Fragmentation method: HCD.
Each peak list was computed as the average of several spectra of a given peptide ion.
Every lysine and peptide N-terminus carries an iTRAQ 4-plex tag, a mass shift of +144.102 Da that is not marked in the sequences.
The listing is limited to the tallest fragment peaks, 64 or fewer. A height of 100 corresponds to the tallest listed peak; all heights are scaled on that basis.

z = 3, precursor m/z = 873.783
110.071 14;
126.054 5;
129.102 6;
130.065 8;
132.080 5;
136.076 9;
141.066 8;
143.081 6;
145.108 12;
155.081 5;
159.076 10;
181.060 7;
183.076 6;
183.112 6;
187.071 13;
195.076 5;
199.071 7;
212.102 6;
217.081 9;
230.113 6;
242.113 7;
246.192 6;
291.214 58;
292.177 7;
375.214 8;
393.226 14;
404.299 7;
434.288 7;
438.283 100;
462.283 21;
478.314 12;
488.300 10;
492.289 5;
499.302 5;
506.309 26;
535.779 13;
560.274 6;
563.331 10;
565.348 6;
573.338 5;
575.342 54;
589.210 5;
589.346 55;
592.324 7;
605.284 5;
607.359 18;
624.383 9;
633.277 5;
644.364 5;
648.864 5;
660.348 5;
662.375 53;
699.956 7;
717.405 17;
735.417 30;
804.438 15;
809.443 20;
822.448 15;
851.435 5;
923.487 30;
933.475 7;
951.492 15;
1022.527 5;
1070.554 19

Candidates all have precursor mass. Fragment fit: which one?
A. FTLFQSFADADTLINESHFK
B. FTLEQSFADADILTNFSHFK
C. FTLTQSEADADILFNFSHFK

Chosen: C (FTLTQSEADADILFNFSHFK).

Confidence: 99%
Identified fragments: 110.07 (imm H), 145.11 (cleaved tag), 159.08 (internal AD-CO), 187.07 (internal AD), 199.07 (internal SE-H2O), 212.10 (internal TQ-H2O), 217.08 (internal SE), 230.11 (internal TQ), 291.21 (y1), 292.18 (b1), 375.21 (b2-H2O), 393.23 (b2), 438.28 (y2), 478.31 (a3), 488.30 (b3-H2O), 506.31 (b3), 535.78 (y7^2+), 575.34 (y3), 589.35 (b4-H2O), 592.32 (y8^2+), 607.36 (b4), 644.36 (y4-H2O), 648.86 (y9^2+), 662.38 (y4), 717.41 (b5-H2O), 735.42 (b5), 804.44 (b6-H2O), 809.44 (y5), 822.45 (b6), 923.49 (y6), 933.48 (b7-H2O), 951.49 (b7), 1022.53 (b8), 1070.55 (y7)